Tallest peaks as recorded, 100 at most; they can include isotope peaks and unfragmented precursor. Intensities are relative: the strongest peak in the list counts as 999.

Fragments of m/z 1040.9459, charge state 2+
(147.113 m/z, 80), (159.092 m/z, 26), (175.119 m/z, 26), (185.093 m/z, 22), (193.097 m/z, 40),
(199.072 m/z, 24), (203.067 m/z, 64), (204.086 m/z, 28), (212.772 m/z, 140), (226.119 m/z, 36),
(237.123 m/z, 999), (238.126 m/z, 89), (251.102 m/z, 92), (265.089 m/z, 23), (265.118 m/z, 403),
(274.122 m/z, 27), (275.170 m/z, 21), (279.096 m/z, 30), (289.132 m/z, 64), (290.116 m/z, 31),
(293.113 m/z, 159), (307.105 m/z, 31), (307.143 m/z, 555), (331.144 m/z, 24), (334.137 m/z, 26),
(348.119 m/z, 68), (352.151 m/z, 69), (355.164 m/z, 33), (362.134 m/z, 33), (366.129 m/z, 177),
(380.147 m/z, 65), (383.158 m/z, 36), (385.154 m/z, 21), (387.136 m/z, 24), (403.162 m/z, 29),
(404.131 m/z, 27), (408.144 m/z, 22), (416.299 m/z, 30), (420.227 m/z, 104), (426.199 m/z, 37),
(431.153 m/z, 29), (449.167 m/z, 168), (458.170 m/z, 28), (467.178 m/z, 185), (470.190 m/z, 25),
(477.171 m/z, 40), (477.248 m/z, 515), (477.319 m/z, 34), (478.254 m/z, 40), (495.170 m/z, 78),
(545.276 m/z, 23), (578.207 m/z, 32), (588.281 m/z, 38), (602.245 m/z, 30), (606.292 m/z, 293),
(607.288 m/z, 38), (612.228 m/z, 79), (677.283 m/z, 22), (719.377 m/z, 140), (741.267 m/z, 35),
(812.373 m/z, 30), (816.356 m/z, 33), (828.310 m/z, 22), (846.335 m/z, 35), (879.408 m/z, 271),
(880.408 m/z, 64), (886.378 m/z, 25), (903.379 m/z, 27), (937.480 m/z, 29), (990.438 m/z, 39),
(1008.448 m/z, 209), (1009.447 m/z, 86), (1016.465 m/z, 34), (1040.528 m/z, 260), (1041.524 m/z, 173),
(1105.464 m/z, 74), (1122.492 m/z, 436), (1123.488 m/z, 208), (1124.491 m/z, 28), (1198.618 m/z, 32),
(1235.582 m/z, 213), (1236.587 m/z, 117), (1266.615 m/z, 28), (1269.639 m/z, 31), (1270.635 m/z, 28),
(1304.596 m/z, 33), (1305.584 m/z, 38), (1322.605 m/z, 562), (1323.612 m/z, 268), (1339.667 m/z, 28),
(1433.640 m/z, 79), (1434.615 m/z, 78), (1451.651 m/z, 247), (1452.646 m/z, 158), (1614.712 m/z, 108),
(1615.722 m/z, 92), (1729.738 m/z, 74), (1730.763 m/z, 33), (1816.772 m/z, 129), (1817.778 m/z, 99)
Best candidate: TYSDYESLNEC(+57.02)LEGIC(+57.02)K
P(correct): 0.99
Modifications: carbamidomethylation on C11 and carbamidomethylation on C16; Formula: C87H133N21O34S2; Calculated mass: 2079.8765 Da; Precursor error: +0.3 ppm; Share of listed intensity explained: 83%; Bond coverage: 15 of 16; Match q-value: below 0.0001; From protein: Enhancer of rudimentary homolog (DPMN_101622, A0A9D4R8H9); Protein's organism: Dreissena polymorpha; Neutral mass: 2079.877 Da
Fragment assignments: 147.11 -> y1, 307.14 -> y2, 420.23 -> y3, 477.25 -> y4, 606.29 -> y5, 719.38 -> y6, 879.41 -> y7, 1008.45 -> y8, 1122.49 -> y9, 1235.58 -> y10, 1322.61 -> y11, 1451.65 -> y12, 1614.71 -> y13, 1729.74 -> y14, 1816.77 -> y15, 265.12 -> b2, 352.15 -> b3, 467.18 -> b4, 289.13 -> y2-H2O, 290.12 -> y2-NH3, 588.28 -> y5-H2O, 1105.46 -> y9-NH3, 1304.60 -> y11-H2O, 1305.58 -> y11-NH3, 1433.64 -> y12-H2O, 1434.62 -> y12-NH3, 334.14 -> b3-H2O, 449.17 -> b4-H2O, 612.23 -> b5-H2O, 741.27 -> b6-H2O, 828.31 -> b7-H2O, 237.12 -> a2, 203.07 -> SD internal, 251.10 -> YS internal, 274.12 -> C(+57.02)L internal, 279.10 -> DY internal, 293.11 -> YE internal, 331.14 -> GIC(+57.02) internal, 348.12 -> YSD-H2O internal, 362.13 -> YES-H2O internal, 366.13 -> YSD internal, 380.15 -> YES internal, 385.15 -> EC(+57.02)L-H2O internal, 403.16 -> EC(+57.02)L internal, 495.17 -> SDYE internal, 238.13 -> a2 isotope, 478.25 -> y4 isotope, 880.41 -> y7 isotope, 1009.45 -> y8 isotope, 1123.49 -> y9 isotope, 1124.49 -> y9 2nd isotope, 1236.59 -> y10 isotope, 1323.61 -> y11 isotope, 1452.65 -> y12 isotope, 1615.72 -> y13 isotope, 1817.78 -> y15 isotope

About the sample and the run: This sample is of Dreissena polymorpha origin. Protein digestion was performed with trypsin. Source instrument: Q Exactive HF.